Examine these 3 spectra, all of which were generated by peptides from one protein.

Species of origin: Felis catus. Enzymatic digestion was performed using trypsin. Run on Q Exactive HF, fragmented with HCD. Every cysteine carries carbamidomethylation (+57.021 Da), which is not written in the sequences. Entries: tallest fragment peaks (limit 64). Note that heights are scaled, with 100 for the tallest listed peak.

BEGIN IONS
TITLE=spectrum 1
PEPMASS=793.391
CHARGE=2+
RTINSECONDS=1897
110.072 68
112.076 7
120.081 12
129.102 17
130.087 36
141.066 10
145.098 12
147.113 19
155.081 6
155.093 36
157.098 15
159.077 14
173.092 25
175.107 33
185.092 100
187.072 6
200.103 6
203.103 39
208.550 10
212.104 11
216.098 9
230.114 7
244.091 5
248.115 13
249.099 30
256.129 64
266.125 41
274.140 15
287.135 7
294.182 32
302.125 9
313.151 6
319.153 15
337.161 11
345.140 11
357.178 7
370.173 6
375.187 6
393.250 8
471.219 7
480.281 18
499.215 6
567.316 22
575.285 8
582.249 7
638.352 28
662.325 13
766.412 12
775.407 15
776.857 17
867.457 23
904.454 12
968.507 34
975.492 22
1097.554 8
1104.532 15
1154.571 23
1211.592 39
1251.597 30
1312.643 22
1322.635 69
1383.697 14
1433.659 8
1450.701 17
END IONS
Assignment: TTATGGETTQASSVFK
ID confidence: 99%
What each peak is: y1 at 147.113, y2 at 294.182, y3 at 393.250, y4 at 480.281, y5 at 567.316, y6 at 638.352, y7 at 766.412, y8 at 867.457, y9 at 968.507, y10 at 1097.554, y11 at 1154.571, y12 at 1211.592, y13 at 1312.643, b2 at 203.103, b3 at 274.140, b4 at 375.187, y1-H2O at 129.102, y1-NH3 at 130.087, b2-H2O at 185.092, b3-H2O at 256.129, b4-H2O at 357.178, b6-H2O at 471.219, a2 at 175.107, int. TG-H2O at 141.066, int. TA-CO at 145.098, int. TA-H2O at 155.081, int. TG at 159.077, int. TA at 173.092, int. GE at 187.072, int. QA at 200.103, int. TQ-H2O at 212.104, int. TGG at 216.098, int. TQ at 230.114, int. QAS at 287.135, int. TGGE at 345.140, immonium F at 120.081
Probable second peptide in the scan: HQAFEAELSANQSR/2 at m/z 794.38, with b2 at 266.125, b3 at 337.161, y6 at 662.325, y7 at 775.407, y8 at 904.454, y9 at 975.492, y10 at 1104.532, y11 at 1251.597, y12 at 1322.635, y13 at 1450.701

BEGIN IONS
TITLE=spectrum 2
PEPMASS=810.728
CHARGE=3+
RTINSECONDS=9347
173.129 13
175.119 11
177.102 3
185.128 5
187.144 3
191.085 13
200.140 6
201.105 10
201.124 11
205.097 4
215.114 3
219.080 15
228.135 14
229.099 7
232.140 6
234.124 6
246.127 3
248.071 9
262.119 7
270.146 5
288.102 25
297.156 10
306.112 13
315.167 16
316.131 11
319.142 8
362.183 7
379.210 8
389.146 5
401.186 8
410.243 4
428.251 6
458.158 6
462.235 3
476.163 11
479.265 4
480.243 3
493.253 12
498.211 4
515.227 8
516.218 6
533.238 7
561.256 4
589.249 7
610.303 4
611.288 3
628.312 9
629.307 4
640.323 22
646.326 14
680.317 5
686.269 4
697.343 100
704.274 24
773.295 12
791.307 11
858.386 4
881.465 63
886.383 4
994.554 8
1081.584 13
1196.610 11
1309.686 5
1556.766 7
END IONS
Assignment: SMSINLPMSCLDSIALGFNFGR
ID confidence: 99%
What each peak is: y1 at 175.119, y2 at 232.140, y3 at 379.210, y4 at 493.253, y5 at 640.323, y6 at 697.343, y8 at 881.465, y9 at 994.554, y10 at 1081.584, y11 at 1196.610, y12 at 1309.686, y14 at 1556.766, b2 at 219.080, b3 at 306.112, b5 at 533.238, b6 at 646.326, y2-NH3 at 215.114, y3-NH3 at 362.183, y6-NH3 at 680.317, b3-H2O at 288.102, b4-H2O at 401.186, b5-H2O at 515.227, b5-NH3 at 516.218, b6-H2O at 628.312, a2 at 191.085, int. SI-CO at 173.129, int. GF-CO at 177.102, int. IA at 185.128, int. IN-CO at 200.140, int. PM-CO at 201.105, int. SI at 201.124, int. GF at 205.097, int. IN at 228.135, int. PM at 229.099, int. FN-CO at 234.124, int. SC at 248.071, int. FN at 262.119, int. SIN-H2O at 297.156, int. SIN at 315.167, int. PMS at 316.131, int. GFN at 319.142, int. SINL at 428.251, int. PMSC at 476.163, int. PMSCL at 589.249, int. PMSCLD at 704.274

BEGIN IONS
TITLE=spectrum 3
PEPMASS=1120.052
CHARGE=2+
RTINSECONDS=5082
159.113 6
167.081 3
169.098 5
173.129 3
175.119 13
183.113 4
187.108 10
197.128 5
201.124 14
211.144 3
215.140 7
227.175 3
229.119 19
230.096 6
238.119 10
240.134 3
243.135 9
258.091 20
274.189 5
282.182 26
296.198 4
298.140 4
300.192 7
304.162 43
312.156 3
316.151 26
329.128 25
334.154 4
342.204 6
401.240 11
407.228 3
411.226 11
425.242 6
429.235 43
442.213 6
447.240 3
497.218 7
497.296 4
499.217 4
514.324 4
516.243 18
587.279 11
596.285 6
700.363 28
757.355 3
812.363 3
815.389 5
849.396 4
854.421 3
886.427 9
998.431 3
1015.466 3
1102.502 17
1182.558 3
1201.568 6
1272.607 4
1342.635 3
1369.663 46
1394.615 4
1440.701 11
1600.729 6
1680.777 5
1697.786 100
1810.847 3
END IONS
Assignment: LSVEIPCAPAVSEADLAPDER
ID confidence: 99%
What each peak is: y1 at 175.119, y2 at 304.162, y4 at 516.243, y5 at 587.279, y6 at 700.363, y7 at 815.389, y8 at 886.427, y9 at 1015.466, y10 at 1102.502, y11 at 1201.568, y12 at 1272.607, y13 at 1369.663, y14 at 1440.701, y15 at 1600.729, y16 at 1697.786, y16²⁺ at 849.396, b2 at 201.124, b3 at 300.192, b4 at 429.235, y4-NH3 at 499.217, b2-H2O at 183.113, b3-H2O at 282.182, b4-H2O at 411.226, a2 at 173.129, a4 at 401.240, int. SV-CO at 159.113, int. AP at 169.098, int. SV at 187.108, int. IP at 211.144, int. EI-CO at 215.140, int. VE at 229.119, int. PC-CO at 230.096, int. APA at 240.134, int. EI at 243.135, int. PC at 258.091, int. SVE-H2O at 298.140, int. SVE at 316.151, int. PCA at 329.128, int. VEI at 342.204, int. IPCA at 442.213, int. PCAPA at 497.218, int. PCAPAV at 596.285

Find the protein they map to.
Microtubule-associated protein (MAP2, A0ABI7YUH5).